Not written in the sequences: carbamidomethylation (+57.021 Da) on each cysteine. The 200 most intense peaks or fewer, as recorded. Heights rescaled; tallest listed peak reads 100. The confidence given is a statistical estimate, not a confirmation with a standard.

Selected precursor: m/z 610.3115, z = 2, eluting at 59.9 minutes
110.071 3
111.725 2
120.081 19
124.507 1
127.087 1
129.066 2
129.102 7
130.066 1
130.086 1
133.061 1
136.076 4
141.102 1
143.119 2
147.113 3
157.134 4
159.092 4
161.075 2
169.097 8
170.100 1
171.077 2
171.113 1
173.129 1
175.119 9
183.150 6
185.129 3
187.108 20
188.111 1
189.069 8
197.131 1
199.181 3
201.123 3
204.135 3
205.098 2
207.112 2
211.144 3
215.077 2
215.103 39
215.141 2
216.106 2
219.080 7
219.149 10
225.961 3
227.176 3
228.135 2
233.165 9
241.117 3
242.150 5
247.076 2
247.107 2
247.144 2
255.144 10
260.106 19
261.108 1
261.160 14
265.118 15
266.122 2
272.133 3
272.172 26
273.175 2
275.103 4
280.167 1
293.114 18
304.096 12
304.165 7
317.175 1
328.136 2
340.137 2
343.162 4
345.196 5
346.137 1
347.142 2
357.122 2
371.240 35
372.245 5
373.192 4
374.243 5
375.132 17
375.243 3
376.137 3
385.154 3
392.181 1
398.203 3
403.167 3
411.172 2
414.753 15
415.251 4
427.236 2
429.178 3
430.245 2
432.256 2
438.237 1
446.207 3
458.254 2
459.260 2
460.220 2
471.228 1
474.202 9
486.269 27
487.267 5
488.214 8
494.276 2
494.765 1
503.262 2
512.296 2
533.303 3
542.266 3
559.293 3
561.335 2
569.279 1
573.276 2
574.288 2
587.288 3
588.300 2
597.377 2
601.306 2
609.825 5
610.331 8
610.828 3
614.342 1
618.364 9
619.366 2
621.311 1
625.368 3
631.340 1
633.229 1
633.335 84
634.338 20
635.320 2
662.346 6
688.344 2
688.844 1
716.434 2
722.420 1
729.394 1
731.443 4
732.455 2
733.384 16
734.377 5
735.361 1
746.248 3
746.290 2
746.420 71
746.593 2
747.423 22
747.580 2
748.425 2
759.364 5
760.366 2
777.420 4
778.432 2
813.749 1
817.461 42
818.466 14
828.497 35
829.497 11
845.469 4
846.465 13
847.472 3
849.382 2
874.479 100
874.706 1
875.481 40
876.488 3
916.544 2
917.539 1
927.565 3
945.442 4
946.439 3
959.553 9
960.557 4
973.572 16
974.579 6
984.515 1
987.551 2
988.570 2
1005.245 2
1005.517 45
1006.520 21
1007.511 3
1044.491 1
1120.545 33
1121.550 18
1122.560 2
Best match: VDMGALFDVPR, very strong
Chemical formula: C54H86N14O16S
Theoretical neutral mass: 1218.6067 Da
Intensity explained: 65%
Bond coverage: 10 of 10
Neutral mass: 1218.608 Da
Residues the ladder does not order: none
Fragment matches: 874.479 y8, 633.335 y5, 746.420 y6, 1005.517 y9, 817.461 y7, 875.481 y8 13C, 215.103 b2, 371.240 y3, 1120.545 y10, 486.269 y4, 272.172 y2, 747.423 y6 13C, 1006.520 y9 13C, 634.338 y5 13C, 187.108 a2, 260.106 int(MGA), 120.081 F immonium, 1121.550 y10 13C, 375.132 int(DMGA), 818.466 y7 13C, 261.160 int(LF), 304.096 int(DMG), 255.144 y2-NH3, 474.202 b5, 175.119 y1, 233.165 int(LF-CO), 189.069 int(MG), 219.080 int(DM-CO), 487.267 y4 13C, 242.150 int(GAL), 372.245 y3 13C, 373.192 int(MGAL), 157.134 int(AL-CO), 185.129 int(AL), 587.288 b6, 446.207 a5, 403.167 b4, 376.137 int(DMGA) 13C, 876.488 y8 13C2, 385.154 b4-H2O, 559.293 a6, 748.425 y6 13C2, 273.175 y2 13C, 601.306 precursor-H2O++, 503.262 y9++, 247.076 int(DM), 129.066 int(GA), 216.106 b2 13C, 161.075 int(MG-CO), 849.382 b8, 1122.560 y10 13C2, 328.136 b3-H2O, 261.108 int(MGA) 13C, 317.175 y5++, 569.279 b6-H2O, 188.111 a2 13C, 729.394 y6-NH3

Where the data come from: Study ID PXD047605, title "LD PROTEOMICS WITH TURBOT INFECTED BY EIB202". The origin of the sample is Scophthalmus maximus. Experimental condition: material: liver lipid droplets; time: 48 hours post-injection; treatment: PBS injection (control). The digest was prepared with trypsin. The instrument was Q Exactive HF, and the fragmentation method was HCD.